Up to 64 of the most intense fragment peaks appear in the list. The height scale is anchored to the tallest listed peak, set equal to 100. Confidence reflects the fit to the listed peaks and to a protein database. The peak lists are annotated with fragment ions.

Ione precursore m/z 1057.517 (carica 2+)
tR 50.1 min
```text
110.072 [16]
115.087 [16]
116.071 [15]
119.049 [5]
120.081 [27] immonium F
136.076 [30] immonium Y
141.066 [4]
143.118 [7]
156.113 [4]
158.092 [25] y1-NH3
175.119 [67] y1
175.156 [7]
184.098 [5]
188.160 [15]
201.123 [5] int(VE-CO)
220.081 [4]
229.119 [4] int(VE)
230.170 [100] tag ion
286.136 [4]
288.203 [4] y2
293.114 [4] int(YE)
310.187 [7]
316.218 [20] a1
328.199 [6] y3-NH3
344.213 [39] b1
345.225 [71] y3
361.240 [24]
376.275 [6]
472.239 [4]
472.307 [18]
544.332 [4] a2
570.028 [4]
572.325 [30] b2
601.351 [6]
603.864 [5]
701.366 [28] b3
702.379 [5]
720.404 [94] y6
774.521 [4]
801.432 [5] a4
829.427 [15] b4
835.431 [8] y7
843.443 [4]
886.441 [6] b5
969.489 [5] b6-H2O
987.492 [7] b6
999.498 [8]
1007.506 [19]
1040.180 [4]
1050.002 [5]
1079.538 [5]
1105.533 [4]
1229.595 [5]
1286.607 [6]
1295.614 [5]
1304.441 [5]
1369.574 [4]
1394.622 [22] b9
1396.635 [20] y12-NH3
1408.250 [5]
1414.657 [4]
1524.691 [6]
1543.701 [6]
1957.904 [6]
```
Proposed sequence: (tmt)-NK(succ)EQGTYEDFVEGLR
Assignment confidence: 0.90
Formula: C89[13C]4H141N22[15N]O33 | Calculated mass: 2113.0167 Da | Explained intensity: 69% | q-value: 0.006 | Source protein: Myosin light chain 4 (Myl4, P09541) | Location: 122-136 | Organism: Mus musculus | Neutral mass: 2113.019 Da | Residues the ladder does not order: Y7-E8, F10-E12

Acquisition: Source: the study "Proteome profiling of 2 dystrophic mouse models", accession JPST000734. The sample under study is from Mus musculus. Sample conditions: strain: C57BL/6 background; material: tibialis anterior muscle; health: mixed: healthy and Duchenne muscular dystrophy models; multiplexed genotypes: wild type, mdx, mdx52 (3 mice each); fraction: IEF fraction 11. Digested with trypsin. Measured on Q Exactive (HCD).